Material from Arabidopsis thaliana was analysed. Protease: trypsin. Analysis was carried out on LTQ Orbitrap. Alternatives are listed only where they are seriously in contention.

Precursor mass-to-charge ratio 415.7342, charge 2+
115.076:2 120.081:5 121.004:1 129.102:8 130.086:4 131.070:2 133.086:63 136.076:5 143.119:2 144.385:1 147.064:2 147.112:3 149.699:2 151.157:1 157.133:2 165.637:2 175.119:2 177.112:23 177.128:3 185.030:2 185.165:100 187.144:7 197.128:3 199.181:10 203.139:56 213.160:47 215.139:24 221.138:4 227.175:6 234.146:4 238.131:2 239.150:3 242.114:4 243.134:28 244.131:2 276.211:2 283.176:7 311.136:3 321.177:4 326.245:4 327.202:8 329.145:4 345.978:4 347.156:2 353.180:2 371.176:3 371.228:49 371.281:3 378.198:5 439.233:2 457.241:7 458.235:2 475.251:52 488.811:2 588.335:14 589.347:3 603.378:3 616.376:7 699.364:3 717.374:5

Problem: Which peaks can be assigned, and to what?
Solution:
129.102	y(1)-H2O
130.086	y(1)-NH3
147.112	y(1)
215.139	a(2)
234.146	y(2)
238.131	y(5)++
242.114	internal PGS
243.134	b(2)
321.177	y(3)
329.145	internal PGSS
378.198	y(4)
457.241	y(5)-H2O
475.251	y(5)
588.335	y(6)
699.364	y(7)-H2O
717.374	y(7)

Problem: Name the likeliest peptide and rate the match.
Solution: IEIPGSSK (confidence 0.99)